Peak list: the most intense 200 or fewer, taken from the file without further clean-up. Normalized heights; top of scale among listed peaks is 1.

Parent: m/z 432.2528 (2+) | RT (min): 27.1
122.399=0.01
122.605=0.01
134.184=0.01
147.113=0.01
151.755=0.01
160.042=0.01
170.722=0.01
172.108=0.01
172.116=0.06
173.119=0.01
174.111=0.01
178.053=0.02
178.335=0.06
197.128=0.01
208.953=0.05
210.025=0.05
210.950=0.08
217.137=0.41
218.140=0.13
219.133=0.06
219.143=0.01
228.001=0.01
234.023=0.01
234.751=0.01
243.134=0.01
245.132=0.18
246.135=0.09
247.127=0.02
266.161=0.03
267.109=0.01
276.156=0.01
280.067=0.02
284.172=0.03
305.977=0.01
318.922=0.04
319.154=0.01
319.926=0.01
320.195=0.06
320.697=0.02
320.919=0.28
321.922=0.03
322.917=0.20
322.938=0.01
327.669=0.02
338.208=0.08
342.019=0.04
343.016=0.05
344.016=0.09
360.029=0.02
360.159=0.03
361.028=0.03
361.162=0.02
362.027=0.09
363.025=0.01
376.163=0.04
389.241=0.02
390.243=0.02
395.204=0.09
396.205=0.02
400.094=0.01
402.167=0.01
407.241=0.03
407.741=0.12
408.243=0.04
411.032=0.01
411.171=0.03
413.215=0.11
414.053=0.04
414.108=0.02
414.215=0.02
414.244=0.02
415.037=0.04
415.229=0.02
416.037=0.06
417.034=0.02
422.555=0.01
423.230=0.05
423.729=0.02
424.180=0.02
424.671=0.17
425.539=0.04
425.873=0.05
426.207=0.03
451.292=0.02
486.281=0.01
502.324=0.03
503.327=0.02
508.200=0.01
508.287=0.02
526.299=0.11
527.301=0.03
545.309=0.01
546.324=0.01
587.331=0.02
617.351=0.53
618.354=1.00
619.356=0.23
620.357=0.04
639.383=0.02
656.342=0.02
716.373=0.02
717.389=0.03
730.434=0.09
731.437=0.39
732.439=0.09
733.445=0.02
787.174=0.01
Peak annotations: 147.113: y1; 284.172: y2; 413.215: y3; 526.299: y4; 639.383: y5; 320.195: y5++; 338.208: b3; 451.292: b4; 717.389: b6; 266.161: y2-H2O; 395.204: y3-H2O; 508.287: y4-H2O; 197.128: a2; 320.697: y5++ isotope; 396.205: y3-H2O isotope; 414.215: y3 isotope; 527.301: y4 isotope
Sequences that fit:
1) [-17.0265]-QILLEHK (prob. 0.90)
PTMs: cyclisation to pyroglutamate on the N-terminus | Molecular formula: C40H66N10O11 | Theoretical neutral mass: 862.4913 Da | Backbone bonds with an ion: 5 of 6 | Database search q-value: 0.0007 | Order not shown by the fragments: Q1-I2

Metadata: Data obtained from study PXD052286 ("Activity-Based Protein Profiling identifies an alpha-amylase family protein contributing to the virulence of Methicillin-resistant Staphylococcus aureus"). The specimen is from Staphylococcus aureus. Recorded for this sample: strain: USA300 JE2; material: cells; medium: tryptic soy agar with 100 mM MgCl2; time: 24 h growth; extract: streptavidin enrichment of probe-labelled proteins. The peptides come from proteins digested with trypsin. Measured on LTQ Orbitrap (CID).